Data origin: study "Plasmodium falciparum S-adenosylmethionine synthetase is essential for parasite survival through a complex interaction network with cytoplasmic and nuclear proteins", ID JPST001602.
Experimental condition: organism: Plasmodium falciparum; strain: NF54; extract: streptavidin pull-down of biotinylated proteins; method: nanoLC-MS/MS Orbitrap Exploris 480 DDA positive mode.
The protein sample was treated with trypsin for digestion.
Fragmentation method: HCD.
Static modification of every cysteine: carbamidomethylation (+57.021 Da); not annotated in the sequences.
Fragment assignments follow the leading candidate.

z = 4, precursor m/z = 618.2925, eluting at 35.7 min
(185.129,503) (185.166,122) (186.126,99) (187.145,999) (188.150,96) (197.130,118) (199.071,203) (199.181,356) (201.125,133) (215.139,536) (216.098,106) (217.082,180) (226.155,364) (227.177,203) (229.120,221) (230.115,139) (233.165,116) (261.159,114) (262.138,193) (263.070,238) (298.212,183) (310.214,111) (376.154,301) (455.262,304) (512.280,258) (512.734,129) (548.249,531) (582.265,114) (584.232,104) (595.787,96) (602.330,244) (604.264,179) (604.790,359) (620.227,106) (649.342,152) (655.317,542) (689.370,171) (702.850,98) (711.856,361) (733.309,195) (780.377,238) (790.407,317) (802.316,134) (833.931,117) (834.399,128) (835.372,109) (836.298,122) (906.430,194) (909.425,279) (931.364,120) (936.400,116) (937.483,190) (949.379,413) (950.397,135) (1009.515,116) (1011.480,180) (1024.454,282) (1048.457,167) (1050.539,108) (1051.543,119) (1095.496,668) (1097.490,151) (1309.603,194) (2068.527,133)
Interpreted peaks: {"262.138": "y2 +DK", "512.280": "y4 +HI", "649.342": "y5 +H", "780.377": "y6 +M", "909.425": "y7 +E", "1024.454": "y8 +D", "512.734": "y8++", "1095.496": "y9 +A", "548.249": "y9++", "604.790": "y10++ +I", "1309.603": "y11 +T", "655.317": "y11++", "711.856": "y12++ +L", "229.120": "b2 +ID", "376.154": "b3 +M[Oxidation]", "604.264": "b5 +ID", "733.309": "b6 +E", "949.379": "b8 +SE", "1048.457": "b9 +V", "595.787": "y10-H2O++", "702.850": "y12-H2O++", "802.316": "b7-H2O", "931.364": "b8-H2O", "201.125": "a2", "185.129": "internal IA", "187.145": "internal LT-CO", "197.130": "internal LT-H2O", "199.071": "internal ES-H2O", "215.139": "internal LT", "217.082": "internal ES", "263.070": "internal DM[Oxidation]", "188.150": "internal LT-CO isotope"}
Ranking:
1. IDM[Oxidation]IDESEVLTIADEMHHIDK (prob. 0.99)
Molecular formula: C104H168N26O39S2
Monoisotopic mass: 2469.1403 Da
Precursor mass error: +0.2 ppm
Intensity explained: 64%
Bond coverage: 15 of 20
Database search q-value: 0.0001
Precursor neutral mass: 2469.141 Da
Order not shown by the fragments: I1-D2, I4-D5, S7-E8, H18-I19, D20-K21